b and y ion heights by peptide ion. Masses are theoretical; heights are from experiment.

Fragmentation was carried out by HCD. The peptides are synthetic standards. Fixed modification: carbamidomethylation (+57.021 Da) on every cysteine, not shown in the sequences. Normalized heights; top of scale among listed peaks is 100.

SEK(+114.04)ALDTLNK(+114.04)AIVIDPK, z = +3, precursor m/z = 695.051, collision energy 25
147.11 10 y1
217.08 10 b2
244.17 100 y2
459.22 19 b3
499.31 7 y8²⁺
530.26 8 b4
556.33 9 y9²⁺
571.34 15 y5
643.34 12 b5
663.39 7 y11²⁺
664.84 9 b10²⁺
684.43 27 y6
700.36 15 b11²⁺
755.47 29 y7
756.90 13 b12²⁺
758.37 7 b6
777.45 6 y13²⁺
806.44 17 b13²⁺
812.97 16 y14²⁺
862.98 9 b14²⁺
920.49 24 b15²⁺
934.04 21 y15²⁺
972.50 8 b8
1111.65 11 y9

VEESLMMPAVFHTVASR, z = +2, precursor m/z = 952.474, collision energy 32
175.12 2 y1
229.12 13 b2
262.15 1 y2
333.19 3 y3
358.16 7 b3
432.26 3 y4
445.19 6 b4
494.27 1 y9²⁺
533.30 5 y5
542.80 9 y10²⁺
558.28 6 b5
608.32 4 y11²⁺
670.36 7 y6
673.84 1 y12²⁺
689.32 5 b6
817.43 11 y7
916.50 4 y8
987.54 5 y9
1084.59 100 y10
1215.63 29 y11
1346.67 23 y12
1459.75 3 y13
1546.79 3 y14
1675.83 1 y15

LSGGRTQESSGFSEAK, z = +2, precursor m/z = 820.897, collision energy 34
147.11 66 y1
201.12 17 b2
218.15 100 y2
347.19 17 y3
434.22 27 y4
471.27 7 b5
530.75 9 b11²⁺
581.29 8 y5
638.31 13 y6
647.80 8 b13²⁺
700.37 8 b7
725.35 8 y7
764.36 11 y15²⁺
812.38 46 y8
829.42 29 b8
916.45 13 b9
1003.48 16 b10
1060.50 55 b11
1170.53 6 y11
1207.57 26 b12
1294.60 21 b13
1423.64 62 b14
1494.68 15 b15